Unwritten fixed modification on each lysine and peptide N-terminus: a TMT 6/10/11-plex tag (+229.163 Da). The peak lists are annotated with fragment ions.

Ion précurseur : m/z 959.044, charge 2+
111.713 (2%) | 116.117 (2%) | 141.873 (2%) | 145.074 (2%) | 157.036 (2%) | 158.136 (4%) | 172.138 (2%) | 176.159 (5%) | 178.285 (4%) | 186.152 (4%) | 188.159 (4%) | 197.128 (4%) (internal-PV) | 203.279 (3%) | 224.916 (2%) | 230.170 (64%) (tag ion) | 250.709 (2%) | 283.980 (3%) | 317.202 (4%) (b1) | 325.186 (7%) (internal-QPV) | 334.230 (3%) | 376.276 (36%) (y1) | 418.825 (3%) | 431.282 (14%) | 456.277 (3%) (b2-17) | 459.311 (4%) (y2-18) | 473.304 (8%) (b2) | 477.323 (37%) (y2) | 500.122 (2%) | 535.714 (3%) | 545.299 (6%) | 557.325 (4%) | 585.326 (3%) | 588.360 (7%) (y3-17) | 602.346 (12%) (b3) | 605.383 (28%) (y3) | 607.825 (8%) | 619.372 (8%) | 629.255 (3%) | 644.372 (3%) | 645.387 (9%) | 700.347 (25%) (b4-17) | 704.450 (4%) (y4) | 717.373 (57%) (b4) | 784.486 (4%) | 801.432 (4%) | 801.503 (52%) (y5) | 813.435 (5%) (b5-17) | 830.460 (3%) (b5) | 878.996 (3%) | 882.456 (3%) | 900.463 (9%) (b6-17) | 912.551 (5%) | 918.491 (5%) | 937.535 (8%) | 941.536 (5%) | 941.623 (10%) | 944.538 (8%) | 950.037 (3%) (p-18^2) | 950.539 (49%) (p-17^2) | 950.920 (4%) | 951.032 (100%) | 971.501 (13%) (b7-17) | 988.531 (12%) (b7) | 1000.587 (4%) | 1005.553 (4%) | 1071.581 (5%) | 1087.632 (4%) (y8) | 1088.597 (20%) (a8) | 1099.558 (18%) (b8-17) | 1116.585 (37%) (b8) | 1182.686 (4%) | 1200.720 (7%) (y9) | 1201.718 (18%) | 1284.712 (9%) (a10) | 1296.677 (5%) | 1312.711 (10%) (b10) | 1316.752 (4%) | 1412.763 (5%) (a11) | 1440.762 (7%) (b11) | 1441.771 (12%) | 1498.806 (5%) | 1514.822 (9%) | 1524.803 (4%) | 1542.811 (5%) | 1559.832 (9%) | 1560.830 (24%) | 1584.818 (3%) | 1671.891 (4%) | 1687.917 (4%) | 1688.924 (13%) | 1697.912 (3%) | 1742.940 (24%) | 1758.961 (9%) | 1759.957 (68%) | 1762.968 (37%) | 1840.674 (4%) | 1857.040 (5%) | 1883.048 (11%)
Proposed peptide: SREDLSAQPVQTK
Est. probability: 99%
Could also be: n/a
Molecular formula: C76[13C]8H143N21[15N]2O27
Calculated monoisotopic mass: 1916.0733 Da
Bonds covered: 11 of 12
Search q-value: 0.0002
Protein: Tight junction protein 1 (TJP1, O97758)
Protein's organism: Canis lupus
Neutral mass: 1916.073 Da
Order not shown by the fragments: S6-A7

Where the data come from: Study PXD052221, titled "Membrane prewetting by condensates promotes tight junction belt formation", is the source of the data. The analysed material came from Canis lupus familiaris. Time-resolved APEX2 proximity proteomics of ZO-1 in MDCK-II cells after a calcium switch, to follow how tight junction composition changes during belt assembly. Samples are compared with the calcium-depleted state (time zero) using TMT10plex labelling. Recorded for this sample: strain: MDCK-II. Peptides were generated by digestion with trypsin. Measured on Orbitrap Fusion Lumos.